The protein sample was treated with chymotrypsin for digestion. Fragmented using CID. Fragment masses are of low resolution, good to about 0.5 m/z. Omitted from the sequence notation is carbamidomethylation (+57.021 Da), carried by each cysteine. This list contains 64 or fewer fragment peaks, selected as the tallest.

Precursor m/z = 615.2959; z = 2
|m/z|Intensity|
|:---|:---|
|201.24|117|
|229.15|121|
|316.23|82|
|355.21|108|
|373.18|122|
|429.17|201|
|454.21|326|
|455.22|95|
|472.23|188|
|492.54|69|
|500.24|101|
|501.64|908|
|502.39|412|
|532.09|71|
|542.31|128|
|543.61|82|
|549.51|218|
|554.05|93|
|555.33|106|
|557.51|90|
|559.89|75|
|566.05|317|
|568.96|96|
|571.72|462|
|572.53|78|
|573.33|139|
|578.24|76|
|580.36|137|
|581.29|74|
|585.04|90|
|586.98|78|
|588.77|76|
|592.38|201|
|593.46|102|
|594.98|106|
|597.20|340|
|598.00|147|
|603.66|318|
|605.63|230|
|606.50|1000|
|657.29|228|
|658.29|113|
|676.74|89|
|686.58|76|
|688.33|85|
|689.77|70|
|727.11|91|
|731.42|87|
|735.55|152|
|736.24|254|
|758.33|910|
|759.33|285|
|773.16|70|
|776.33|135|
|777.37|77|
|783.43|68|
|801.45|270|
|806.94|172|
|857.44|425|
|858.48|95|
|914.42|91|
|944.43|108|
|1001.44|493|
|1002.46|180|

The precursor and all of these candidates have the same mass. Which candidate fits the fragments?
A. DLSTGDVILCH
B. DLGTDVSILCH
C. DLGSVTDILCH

C = DLGSVTDILCH.

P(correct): 99%
Peak annotations: b2 229.15, y2 316.23, b4-H2O 355.21, b4 373.18, y3 429.17, b5-H2O 454.21, b5-H2O 13C 455.22, b5 472.23, y9^2 501.64, y4 542.31, b6-H2O 555.33, b6 573.33, prec-H2O^2 606.50, y5 657.29, y5 13C 658.29, b7 688.33, y6 758.33, y6 13C 759.33, b8-H2O 783.43, b8 801.45, y7 857.44, y7 13C 858.48, b9 914.42, y8 944.43, y9 1001.44, y9 13C 1002.46